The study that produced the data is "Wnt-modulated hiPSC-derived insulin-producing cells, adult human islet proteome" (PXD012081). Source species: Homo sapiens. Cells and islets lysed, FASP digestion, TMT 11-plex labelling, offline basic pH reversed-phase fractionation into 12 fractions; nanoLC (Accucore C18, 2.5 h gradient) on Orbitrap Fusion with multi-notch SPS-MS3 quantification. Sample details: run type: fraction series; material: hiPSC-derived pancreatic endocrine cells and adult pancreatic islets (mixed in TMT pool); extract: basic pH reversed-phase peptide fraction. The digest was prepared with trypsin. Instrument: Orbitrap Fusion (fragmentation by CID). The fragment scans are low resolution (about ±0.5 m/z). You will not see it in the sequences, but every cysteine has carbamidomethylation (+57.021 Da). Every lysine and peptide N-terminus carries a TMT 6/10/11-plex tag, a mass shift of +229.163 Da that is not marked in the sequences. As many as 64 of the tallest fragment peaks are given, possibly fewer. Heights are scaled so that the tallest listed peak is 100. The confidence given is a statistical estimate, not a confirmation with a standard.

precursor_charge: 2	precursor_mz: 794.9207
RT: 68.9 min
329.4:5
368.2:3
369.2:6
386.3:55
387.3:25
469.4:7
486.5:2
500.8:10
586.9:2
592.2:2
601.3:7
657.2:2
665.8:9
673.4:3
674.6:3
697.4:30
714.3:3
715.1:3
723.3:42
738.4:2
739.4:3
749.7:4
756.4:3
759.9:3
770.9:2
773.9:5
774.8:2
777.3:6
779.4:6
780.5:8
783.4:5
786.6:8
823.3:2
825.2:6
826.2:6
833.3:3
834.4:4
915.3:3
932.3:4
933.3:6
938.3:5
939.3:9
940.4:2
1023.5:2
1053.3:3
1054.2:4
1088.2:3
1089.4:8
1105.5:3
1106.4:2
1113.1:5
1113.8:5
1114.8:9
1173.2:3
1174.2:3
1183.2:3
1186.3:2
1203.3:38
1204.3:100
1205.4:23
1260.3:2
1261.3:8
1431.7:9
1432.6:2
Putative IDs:
1) VSGSLCVGVDPNR (almost certain, 99%)
Mods: only the fixed ones
Molecular formula: C63[13C]4H114N19[15N]O22S
Theoretical neutral mass: 1587.8242 Da
Mass error: +1.7 ppm
Matched intensity: 21%
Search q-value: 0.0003
From protein: Carboxypeptidase A2 (CPA2, P48052)
Position in protein: 243-255
Taxon: Homo sapiens
Residues whose order the peaks leave open: S2-C6, G8-V9, P11-R13
Interpreted peaks: {"386.3": "y3", "500.8": "y4", "657.2": "y6", "833.3": "b6", "932.3": "b7", "1088.2": "b9", "1203.3": "b10", "1260.3": "y12"}